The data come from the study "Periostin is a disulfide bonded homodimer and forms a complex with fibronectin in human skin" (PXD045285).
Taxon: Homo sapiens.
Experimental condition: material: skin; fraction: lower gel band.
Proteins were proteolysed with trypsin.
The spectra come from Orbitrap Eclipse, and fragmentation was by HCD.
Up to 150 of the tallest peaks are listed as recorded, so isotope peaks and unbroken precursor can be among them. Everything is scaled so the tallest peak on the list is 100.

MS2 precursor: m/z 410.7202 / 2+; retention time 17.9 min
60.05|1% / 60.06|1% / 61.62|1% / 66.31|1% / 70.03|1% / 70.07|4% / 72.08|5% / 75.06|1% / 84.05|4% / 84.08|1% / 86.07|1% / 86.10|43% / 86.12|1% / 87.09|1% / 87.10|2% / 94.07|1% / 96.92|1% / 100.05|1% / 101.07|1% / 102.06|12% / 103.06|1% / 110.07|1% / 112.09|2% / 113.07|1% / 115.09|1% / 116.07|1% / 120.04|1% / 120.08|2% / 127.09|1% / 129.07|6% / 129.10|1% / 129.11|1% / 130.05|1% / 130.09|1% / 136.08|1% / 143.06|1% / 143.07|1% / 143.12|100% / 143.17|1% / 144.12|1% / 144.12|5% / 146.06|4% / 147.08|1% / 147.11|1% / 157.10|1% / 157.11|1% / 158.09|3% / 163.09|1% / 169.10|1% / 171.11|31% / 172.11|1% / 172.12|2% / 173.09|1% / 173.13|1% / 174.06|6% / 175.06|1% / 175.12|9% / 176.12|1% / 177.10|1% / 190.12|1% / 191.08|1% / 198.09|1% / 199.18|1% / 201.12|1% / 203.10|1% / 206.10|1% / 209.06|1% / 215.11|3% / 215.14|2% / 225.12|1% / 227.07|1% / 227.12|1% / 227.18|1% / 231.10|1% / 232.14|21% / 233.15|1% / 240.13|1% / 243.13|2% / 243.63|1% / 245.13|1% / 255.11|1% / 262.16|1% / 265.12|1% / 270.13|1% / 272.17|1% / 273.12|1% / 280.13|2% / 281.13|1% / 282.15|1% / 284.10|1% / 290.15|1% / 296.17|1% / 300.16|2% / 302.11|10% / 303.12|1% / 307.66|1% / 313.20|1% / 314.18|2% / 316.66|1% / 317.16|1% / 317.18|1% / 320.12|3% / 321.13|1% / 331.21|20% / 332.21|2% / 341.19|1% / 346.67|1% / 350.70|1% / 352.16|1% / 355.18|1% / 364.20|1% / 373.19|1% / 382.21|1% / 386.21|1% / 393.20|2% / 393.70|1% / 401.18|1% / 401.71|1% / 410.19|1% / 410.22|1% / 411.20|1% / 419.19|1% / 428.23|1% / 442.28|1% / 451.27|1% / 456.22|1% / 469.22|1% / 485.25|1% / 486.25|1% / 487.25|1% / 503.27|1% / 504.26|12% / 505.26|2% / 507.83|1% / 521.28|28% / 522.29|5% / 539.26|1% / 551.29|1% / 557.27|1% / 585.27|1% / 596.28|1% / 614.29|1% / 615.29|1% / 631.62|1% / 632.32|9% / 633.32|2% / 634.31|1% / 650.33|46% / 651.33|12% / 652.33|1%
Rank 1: GLEW(kyn)VGR, probability 0.90
Explained intensity: 86%; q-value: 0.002; Order not shown by the fragments: none
Peak annotations: immonium V 72.08, immonium E-H2O 84.05, immonium L/I 86.10, immonium L/I iso1 87.10, immonium E 102.06, immonium E iso1 103.06, immonium R-NH3 112.09, VG-CO internal 129.10, immonium R 129.11, a2 143.12, a2 iso1 144.12, VG internal 157.10, y1-H2O 157.11, y1-NH3 158.09, b2 171.11, b2 iso1 172.12, y1 175.12, y1 iso1 176.12, y2-NH3 215.11, LE-CO internal 215.14, LE-H2O internal 225.12, y2 232.14, y2 iso1 233.15, LE internal 243.13, W(kyn)V-CO internal 262.16, b3-H2O 282.15, W(kyn)V internal 290.15, b3 300.16, EW(kyn)-H2O internal 302.11, EW(kyn)-H2O internal iso1 303.12, y3-H2O 313.20, y3-NH3 314.18, y5-H2O++ 316.66, y5-H2O++ iso1 317.16, EW(kyn) internal 320.12, EW(kyn) internal iso1 321.13, y3 331.21, y3 iso1 332.21, y6++ 382.21, EW(kyn)V-H2O internal 401.18, precursor-H2O++ 401.71, EW(kyn)V internal 419.19, y4-H2O 503.27, y4-NH3 504.26, y4-NH3 iso1 505.26, y4 521.28, y4 iso1 522.29, y5-H2O 632.32, y5-H2O iso1 633.32, y5 650.33, y5 iso1 651.33, y5 iso2 652.33